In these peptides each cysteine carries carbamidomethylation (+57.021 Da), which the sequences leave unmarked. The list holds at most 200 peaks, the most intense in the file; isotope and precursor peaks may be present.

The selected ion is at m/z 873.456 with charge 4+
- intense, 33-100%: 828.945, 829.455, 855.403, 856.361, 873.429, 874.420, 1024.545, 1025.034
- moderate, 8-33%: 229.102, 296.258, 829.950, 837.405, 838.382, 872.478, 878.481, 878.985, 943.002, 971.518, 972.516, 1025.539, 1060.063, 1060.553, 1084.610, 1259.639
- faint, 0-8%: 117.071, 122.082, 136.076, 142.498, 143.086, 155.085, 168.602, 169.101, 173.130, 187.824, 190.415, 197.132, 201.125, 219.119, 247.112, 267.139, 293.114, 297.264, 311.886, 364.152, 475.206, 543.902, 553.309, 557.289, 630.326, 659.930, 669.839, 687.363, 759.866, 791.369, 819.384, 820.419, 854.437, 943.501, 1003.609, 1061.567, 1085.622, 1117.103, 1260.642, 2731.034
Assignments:
971.518,y9
1084.610,y10
828.945,y16 2+
878.481,y17 2+
943.002,y18 2+
1024.545,y19 2+
1060.063,y20 2+
201.125,b2
1259.639,b13
820.419,y16-NH3 2+
173.130,a2
364.152,int(AYE)
136.076,Y immonium
878.985,y17 2+ isotope
943.501,y18 2+ isotope
972.516,y9 isotope
1085.622,y10 isotope
1260.642,b13 isotope
Peptide call: TVGILDM(+15.99)GGASLQIAYEVPTSTSVLPAKQEEAAK
P(correct): 90%
Protein's organism: Homo sapiens; Residues the ladder does not order: T1-V2, G3-Q13, P19-V24, P26-K34

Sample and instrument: Species of origin: Homo sapiens. Digestion protease: trypsin. These are HCD spectra.